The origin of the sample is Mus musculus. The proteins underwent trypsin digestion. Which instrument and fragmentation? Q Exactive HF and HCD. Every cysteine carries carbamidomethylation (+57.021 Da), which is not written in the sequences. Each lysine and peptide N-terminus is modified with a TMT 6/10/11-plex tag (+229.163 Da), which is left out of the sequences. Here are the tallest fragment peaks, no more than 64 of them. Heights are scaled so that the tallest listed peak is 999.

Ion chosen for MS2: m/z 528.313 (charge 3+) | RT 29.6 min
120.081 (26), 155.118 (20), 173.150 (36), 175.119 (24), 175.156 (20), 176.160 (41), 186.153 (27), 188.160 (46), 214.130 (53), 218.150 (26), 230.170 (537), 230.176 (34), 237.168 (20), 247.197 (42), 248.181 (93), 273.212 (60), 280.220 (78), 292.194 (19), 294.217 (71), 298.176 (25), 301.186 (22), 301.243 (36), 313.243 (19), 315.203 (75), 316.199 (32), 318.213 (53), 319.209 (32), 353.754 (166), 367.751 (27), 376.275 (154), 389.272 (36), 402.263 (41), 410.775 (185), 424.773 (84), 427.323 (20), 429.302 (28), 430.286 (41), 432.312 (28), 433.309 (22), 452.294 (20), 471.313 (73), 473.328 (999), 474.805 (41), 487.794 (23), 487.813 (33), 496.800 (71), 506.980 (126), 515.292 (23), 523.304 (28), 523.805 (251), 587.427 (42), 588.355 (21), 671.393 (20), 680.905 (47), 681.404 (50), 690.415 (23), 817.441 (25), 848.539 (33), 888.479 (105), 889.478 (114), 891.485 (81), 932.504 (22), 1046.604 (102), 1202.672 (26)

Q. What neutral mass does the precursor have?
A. The value is 1581.917 Da, the product of (m/z − 1.00728) and 3.

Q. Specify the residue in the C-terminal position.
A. Lysine, K.

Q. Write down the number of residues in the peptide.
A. 7 residues in total.

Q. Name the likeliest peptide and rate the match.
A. KFNM(ox)DPK
ID confidence: 0.99

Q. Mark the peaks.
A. {"376.275": "y1", "473.328": "y2", "237.168": "y2 2+", "588.355": "y3", "587.427": "b1", "294.217": "b1 2+", "367.751": "b2 2+", "848.539": "b3", "424.773": "b3 2+", "671.393": "y4-CH4SO", "932.504": "y6-CH4SO", "1046.604": "b5-CH4SO", "506.980": "parent-CH4SO 3+", "120.081": "immonium F", "230.170": "cleaved tag"}

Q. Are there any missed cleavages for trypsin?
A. Total missed: 1 (after K1).

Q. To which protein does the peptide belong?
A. Cytohesin-1 (Cyth1, Q9QX11), residues 72 to 78; number of other genes with the same peptide: 3.

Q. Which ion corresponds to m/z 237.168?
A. mz=237.168; ion=y2 2+; description=the last 2 residues (PK), charge 2+